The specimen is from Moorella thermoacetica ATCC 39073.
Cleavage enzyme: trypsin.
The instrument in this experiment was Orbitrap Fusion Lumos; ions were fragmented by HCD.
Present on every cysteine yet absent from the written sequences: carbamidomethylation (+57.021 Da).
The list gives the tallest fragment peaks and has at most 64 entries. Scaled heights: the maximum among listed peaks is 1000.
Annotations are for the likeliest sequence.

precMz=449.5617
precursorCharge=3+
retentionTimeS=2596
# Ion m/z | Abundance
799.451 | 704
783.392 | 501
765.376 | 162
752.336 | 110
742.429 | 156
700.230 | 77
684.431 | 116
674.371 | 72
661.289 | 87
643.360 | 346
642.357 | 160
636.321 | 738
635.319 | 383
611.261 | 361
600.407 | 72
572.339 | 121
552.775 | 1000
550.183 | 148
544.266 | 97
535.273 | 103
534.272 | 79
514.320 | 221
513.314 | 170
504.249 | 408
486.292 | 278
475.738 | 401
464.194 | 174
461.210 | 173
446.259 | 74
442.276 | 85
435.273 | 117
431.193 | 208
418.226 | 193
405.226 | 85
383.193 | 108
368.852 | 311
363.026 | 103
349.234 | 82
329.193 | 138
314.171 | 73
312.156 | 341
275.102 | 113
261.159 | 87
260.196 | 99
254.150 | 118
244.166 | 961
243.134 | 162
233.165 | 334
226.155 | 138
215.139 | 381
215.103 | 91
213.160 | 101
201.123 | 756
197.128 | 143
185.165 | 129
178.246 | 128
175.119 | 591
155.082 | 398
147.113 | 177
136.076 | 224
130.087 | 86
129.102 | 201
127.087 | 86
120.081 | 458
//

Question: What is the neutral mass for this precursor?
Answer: First m/z − 1.00728, then × 3: 1345.663 Da.

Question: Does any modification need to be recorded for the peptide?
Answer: No, nothing to report.

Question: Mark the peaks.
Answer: 175.119 = y1 +R, 435.273 = y3 +FL, 418.226 = y6^2 +RED, 475.738 = y7^2 +D, 504.249 = y8^2 +G, 552.775 = y9^2 +P, 368.852 = y9^3, 243.134 = b2 +LE, 544.266 = y9-17^2, 215.139 = a2, 120.081 = imm F

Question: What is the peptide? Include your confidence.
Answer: LEPGDREDFLR
Conf.: 0.99
Probably co-isolated: VDVVPEIK [z=2] - 147.113 = y1, 215.103 = b2, 260.196 = y2, 314.171 = b3, 486.292 = y4, 684.431 = y6, 799.451 = y7